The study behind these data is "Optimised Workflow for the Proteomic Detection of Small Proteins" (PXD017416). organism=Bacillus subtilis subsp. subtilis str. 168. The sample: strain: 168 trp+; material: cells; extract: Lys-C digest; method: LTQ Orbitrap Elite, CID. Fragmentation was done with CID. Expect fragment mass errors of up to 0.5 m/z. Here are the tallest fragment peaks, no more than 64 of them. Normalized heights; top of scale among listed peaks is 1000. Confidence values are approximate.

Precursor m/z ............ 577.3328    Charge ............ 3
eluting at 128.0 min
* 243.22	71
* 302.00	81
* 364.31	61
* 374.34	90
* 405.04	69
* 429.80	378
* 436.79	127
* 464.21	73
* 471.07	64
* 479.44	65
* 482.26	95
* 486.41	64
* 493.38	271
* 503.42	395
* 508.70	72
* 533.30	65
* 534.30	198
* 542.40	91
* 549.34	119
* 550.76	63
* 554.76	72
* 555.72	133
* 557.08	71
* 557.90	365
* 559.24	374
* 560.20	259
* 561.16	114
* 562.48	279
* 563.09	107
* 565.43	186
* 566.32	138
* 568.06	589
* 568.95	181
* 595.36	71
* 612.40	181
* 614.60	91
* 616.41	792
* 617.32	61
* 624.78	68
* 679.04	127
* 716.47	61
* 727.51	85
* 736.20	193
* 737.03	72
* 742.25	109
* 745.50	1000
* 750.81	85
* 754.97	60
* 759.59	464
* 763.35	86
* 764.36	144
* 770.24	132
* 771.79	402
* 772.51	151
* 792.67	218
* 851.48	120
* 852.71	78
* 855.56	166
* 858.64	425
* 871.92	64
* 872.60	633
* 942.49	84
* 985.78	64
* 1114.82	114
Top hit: VLNNK(carb)FLIELENLK, 0.65; else (carb)-VLNNKFLIELENLK, 0.20
Source protein: Global transcriptional regulator CodY (codY, P39779)
Position in protein: 244-257
Precursor neutral mass: 1728.977 Da
Peak labels under the best match:
243.22 → y2-NH3
374.34 → y3
429.80 → y7 2+
436.79 → b7 2+
493.38 → b8 2+
503.42 → y4
557.90 → b9 2+
595.36 → b5-NH3
612.40 → b5
614.60 → b10 2+
616.41 → y5
617.32 → y5 isotope
679.04 → b11 2+
736.20 → b12 2+
745.50 → y6
759.59 → y12 2+ or b6
792.67 → b13 2+
855.56 → b7-NH3
858.64 → y7
872.60 → b7
985.78 → b8
1114.82 → b9